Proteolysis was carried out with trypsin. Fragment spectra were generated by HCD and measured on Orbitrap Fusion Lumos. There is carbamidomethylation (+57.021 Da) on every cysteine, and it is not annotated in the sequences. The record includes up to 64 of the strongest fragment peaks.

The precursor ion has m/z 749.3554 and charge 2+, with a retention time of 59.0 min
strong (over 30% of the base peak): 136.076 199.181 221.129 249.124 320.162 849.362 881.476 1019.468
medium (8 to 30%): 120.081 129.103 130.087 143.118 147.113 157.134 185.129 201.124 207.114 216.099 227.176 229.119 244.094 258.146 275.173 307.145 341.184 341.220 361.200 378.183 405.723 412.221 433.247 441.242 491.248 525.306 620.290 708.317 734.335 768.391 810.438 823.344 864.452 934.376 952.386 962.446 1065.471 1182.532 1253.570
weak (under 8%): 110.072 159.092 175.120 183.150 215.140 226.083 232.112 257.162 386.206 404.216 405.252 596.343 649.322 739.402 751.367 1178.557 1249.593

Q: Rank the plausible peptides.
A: TFALIEN[+0.9840]GSWACK
Confidence in the match: 99%
Runners-up: none found

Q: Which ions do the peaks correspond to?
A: {"immonium F": 120.08, "y1-18": 129.10, "y1-17": 130.09, "y1": 147.11, "immonium W": 159.09, "a2": 221.13, "b2": 249.12, "y2": 307.15, "b3": 320.16, "y3": 378.18, "a4": 405.25, "b4": 433.25, "y6": 708.32, "y7": 823.34, "y8-18": 934.38, "y8": 952.39, "y9": 1065.47, "y10": 1178.56, "y11": 1249.59}